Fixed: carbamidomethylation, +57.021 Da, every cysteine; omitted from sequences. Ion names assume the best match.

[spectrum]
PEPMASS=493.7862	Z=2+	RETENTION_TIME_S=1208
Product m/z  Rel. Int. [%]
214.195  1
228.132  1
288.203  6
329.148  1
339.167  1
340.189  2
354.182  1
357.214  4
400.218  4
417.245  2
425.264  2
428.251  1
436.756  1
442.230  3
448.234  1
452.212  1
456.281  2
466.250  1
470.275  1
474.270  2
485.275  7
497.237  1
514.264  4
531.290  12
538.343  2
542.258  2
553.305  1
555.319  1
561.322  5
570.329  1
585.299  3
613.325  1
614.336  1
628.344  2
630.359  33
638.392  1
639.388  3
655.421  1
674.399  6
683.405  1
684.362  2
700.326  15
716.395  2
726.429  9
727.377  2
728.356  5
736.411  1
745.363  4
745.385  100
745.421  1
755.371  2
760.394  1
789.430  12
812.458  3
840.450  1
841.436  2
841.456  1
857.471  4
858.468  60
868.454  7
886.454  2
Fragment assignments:
- 417.25: y3 +LER
- 531.29: y4 +N
- 630.36: y5 +V
- 745.39: y6 +D
- 858.47: y7 +I
- 357.21: b3 +KID
- 456.28: b4 +V
- 570.33: b5 +N
- 683.41: b6 +L
- 812.46: b7 +E
- 400.22: y3-NH3
- 514.26: y4-NH3
- 613.33: y5-NH3
- 727.38: y6-H2O
- 728.36: y6-NH3
- 840.45: y7-H2O
- 841.44: y7-NH3
- 340.19: b3-NH3
- 553.31: b5-NH3
- 214.20: a2
- 485.28: p-NH3++
- 329.15: int DVN
- 442.23: int IDVN
Suggested sequence: KIDVNLER
Assignment confidence: confident
Modified residues: none | Calculated mass: 985.5556 Da | Mass error: +2.2 ppm | Share of listed intensity explained: 69% | Bonds covered: 7 of 7 | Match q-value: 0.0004 | Measured neutral mass: 985.558 Da | Residues the ladder does not order: none

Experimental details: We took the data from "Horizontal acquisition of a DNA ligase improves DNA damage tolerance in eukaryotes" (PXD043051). Species of origin: Adineta vaga. Sample conditions: material: whole animal soluble protein extract. Enzymatic digestion was performed using trypsin. What were the spectra measured on? timsTOF Pro.